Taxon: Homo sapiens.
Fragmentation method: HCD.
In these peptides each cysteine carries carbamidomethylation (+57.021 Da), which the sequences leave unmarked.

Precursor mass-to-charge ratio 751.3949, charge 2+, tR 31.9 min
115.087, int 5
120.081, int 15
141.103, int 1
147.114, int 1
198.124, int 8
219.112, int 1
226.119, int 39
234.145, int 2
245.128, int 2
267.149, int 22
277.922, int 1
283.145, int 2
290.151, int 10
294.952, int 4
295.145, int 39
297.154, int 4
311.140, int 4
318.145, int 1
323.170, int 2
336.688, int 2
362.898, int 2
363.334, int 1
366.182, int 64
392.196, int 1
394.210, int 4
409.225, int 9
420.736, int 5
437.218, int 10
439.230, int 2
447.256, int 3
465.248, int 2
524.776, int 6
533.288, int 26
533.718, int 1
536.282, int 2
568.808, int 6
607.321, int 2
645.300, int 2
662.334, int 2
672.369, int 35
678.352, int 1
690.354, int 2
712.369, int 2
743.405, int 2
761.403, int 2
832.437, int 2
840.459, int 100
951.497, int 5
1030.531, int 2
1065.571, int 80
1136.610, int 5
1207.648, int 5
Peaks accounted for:
mz,ion
147.114,y1 +K
234.145,y2 +S
447.256,y5 +AAA
672.369,y8 +PGA
336.688,y8++
743.405,y9 +A
840.459,y10 +P
420.736,y10++
1065.571,y12 +PQ
533.288,y12++
1136.610,y13 +A
568.808,y13++
1207.648,y14 +A
295.145,b2 +FF
366.182,b3 +A
437.218,b4 +A
662.334,b6 +PQ
951.497,y11-NH3
524.776,y12-NH3++
645.300,b6-NH3
267.149,a2
409.225,a4
198.124,internal-PQ-CO
219.112,internal-FA
226.119,internal-PQ
290.151,internal-FAA
297.154,internal-APQ
323.170,internal-PQP
394.210,internal-APQP
439.230,internal-PGAAAA
465.248,internal-PAPGAA
120.081,imm F
Rank 1: FFAAPQPAPGAAAASK
How sure: almost certain
Molecular formula: C70H104N18O19 | Theoretical neutral mass: 1500.7725 Da | Precursor error: +1.8 ppm | Explained intensity: 93% | Source protein: DnaJ homolog subfamily C member 14 (DNAJC14, Q6Y2X3) | Precursor neutral mass: 1500.775 Da | Residues whose order the peaks leave open: P5-Q6, P9-A11